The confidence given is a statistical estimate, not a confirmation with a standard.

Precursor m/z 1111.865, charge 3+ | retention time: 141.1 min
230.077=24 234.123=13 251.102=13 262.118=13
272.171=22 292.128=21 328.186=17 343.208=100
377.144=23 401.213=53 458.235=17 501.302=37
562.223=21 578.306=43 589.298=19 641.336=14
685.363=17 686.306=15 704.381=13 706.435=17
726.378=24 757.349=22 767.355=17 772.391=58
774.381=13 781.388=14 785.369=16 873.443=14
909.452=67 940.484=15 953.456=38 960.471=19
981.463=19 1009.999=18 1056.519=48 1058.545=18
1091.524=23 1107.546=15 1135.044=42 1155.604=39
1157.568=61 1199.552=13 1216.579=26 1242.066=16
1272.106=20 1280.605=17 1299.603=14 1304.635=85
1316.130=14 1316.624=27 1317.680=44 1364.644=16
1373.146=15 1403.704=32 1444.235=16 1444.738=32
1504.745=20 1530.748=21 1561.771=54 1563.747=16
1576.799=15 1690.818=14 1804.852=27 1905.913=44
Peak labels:
y_2 +PR: 272.171
y_3 +A: 343.208
y_4 +D: 458.235
y_6 +NL: 685.363
y_7 +S: 772.391
y_8 +H: 909.452
y_9 +F: 1056.519
y_10 +T: 1157.568
y_11 +F: 1304.635
y_12 +V: 1403.704
y_13 +T: 1504.745
y_14 +G: 1561.771
y_14++: 781.388
y_15 +E: 1690.818
y_16 +N: 1804.852
y_17 +T: 1905.913
y_17++: 953.456
y_18++ +I: 1009.999
y_19++ +Y: 1091.524
y_20++ +S: 1135.044
y_21++ +Y: 1216.579
y_22++ +Q: 1280.605
y_23++ +A: 1316.130
y_24++ +N: 1373.146
b_3 +LVD: 328.186
b_5 +NF: 589.298
b_7 +NA: 774.381
y_24-NH3++: 1364.644
b_6-NH3: 686.306
b_7-NH3: 757.349
int DN: 230.077
int NF-CO: 234.123
int YS: 251.102
int NF: 262.118
int QY: 292.128
int DNF: 377.144
y_23++ 13C: 1316.624
Peptide candidates:
  LVDNFNAQYSYITNEGTVFTFHSNLDAPR, 99%
Elemental formula: C150H217N39O48 | Calculated mass: 3332.5738 Da | Share of listed intensity explained: 65% | Backbone bonds with an ion: 23 of 28 | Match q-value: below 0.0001 | Source protein: Prolyl endopeptidase (LOC115579481, A0A671VTG7) | Precursor neutral mass: 3332.573 Da

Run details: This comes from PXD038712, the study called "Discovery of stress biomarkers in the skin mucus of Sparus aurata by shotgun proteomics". Origin (species): Sparus aurata. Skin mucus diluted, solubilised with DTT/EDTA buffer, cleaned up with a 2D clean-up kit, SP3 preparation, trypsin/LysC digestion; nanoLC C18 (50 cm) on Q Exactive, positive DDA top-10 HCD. Sample details: material: skin mucus; treatment: hypoxia. Protein digestion was performed with trypsin. The measurements were made on Q Exactive.